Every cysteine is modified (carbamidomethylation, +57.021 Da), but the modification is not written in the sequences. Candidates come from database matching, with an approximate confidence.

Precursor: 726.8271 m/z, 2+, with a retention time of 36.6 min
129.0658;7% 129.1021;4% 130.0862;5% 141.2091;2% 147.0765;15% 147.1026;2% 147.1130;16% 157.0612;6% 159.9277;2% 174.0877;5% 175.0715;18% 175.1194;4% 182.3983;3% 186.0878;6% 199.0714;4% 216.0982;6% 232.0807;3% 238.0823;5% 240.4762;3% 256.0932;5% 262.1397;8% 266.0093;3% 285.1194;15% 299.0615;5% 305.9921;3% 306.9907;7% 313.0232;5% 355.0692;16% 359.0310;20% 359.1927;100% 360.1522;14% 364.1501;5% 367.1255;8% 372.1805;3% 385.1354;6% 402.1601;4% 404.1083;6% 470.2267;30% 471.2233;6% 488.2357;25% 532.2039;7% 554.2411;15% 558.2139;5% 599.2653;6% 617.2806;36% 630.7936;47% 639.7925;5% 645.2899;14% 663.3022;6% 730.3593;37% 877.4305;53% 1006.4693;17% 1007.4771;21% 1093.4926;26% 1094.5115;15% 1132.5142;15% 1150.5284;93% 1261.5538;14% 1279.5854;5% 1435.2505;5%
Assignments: 147.11 y1 +K; 262.14 y2 +D; 359.19 y3 +P; 488.24 y4 +E; 617.28 y5 +E; 730.36 y6 +L; 877.43 y7 +F; 1006.47 y8 +E; 1150.53 y10 +GS; 639.79 y11^2+ +Q; 175.07 b2 +SS; 360.15 b4 +QG; 129.10 y1-18; 130.09 y1-17; 470.23 y4-18; 599.27 y5-18; 1132.51 y10-18; 1261.55 y11-17; 630.79 y11-18^2+; 157.06 b2-18; 285.12 b3-18; 558.21 b6-18; 147.08 a2; 186.09 internal-QG; 216.10 internal-SQ; 364.15 internal-SEF; 402.16 internal-QGSE; 1007.48 y8 isotope
Possible identities:
#1 SSQGSEFLEEPDK: 99%
Modified residues: none
Chemical formula: C61H93N15O26
Precursor mass error: -1.4 ppm
Species: Homo sapiens
Precursor neutral mass: 1451.640 Da

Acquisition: Taxonomy: Homo sapiens. Proteins were subjected to digestion with trypsin. Fragmented by HCD.